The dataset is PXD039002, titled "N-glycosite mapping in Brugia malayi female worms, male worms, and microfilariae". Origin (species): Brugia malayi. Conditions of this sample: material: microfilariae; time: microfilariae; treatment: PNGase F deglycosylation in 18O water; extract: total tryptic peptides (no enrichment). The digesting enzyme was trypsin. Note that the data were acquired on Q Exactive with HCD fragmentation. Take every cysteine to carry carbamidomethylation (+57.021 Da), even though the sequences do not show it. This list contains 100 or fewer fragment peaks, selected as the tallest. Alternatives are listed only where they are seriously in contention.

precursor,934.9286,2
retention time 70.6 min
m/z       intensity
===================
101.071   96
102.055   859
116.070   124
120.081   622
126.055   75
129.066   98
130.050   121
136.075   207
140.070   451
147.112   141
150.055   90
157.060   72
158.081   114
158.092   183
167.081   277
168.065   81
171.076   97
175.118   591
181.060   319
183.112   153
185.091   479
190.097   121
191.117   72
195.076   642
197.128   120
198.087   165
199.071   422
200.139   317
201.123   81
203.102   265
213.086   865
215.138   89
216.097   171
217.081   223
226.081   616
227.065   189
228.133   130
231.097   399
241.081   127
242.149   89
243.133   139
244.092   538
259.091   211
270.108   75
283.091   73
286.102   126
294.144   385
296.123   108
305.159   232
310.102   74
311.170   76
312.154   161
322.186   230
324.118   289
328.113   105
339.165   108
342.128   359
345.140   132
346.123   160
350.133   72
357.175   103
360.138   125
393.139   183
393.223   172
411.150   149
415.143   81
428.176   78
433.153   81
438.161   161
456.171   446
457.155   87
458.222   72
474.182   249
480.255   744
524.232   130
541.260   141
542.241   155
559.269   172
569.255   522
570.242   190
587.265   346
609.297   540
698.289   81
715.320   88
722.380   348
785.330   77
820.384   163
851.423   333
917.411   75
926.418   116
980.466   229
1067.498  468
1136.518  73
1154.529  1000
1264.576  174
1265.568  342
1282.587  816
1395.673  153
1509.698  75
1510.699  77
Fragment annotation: {"175.118": "y(1)", "322.186": "y(2)", "393.223": "y(3)", "480.255": "y(4)", "609.297": "y(5)", "722.380": "y(6)", "851.423": "y(7)", "980.466": "y(8)", "1067.498": "y(9)", "1154.529": "y(10)", "1282.587": "y(11)", "1395.673": "y(12)", "231.097": "b(2)", "360.138": "b(3)", "474.182": "b(4)", "587.265": "b(5)", "715.320": "b(6)", "158.092": "y(1)-NH3", "305.159": "y(2)-NH3", "1136.518": "y(10)-H2O", "1264.576": "y(11)-H2O", "1265.568": "y(11)-NH3", "213.086": "b(2)-H2O", "342.128": "b(3)-H2O", "456.171": "b(4)-H2O", "457.155": "b(4)-NH3", "569.255": "b(5)-H2O", "570.242": "b(5)-NH3", "785.330": "b(7)-NH3", "102.055": "a(1)", "203.102": "a(2)", "559.269": "a(5)", "926.418": "p-NH3++", "198.087": "int QS-H2O", "199.071": "int SE-H2O", "200.139": "int NI-CO", "215.138": "int EI-CO", "216.097": "int QS", "217.081": "int SE", "226.081": "int EN-H2O", "228.133": "int NI", "241.081": "int EE-H2O", "242.149": "int IQ", "243.133": "int EI", "244.092": "int EN", "259.091": "int EE", "328.113": "int SEE-H2O", "339.165": "int ENI-H2O", "345.140": "int TEN", "346.123": "int SEE", "357.175": "int ENI", "433.153": "int SSEE", "458.222": "int TENI", "101.071": "Q immonium", "120.081": "F immonium"}
Best candidate: ETENIQSSEEIESAFR
How sure: 0.99
Modified residues: none
Molecular formula: C77H121N21O33
Calculated mass: 1867.8436 Da
Mass error: -0.5 ppm
Intensity explained: 70%
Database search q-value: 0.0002
Source protein: BMA-SPC-1 (Bma-spc-1, A0A0H5S2L4)
Location: 2350-2365
Organism: Brugia malayi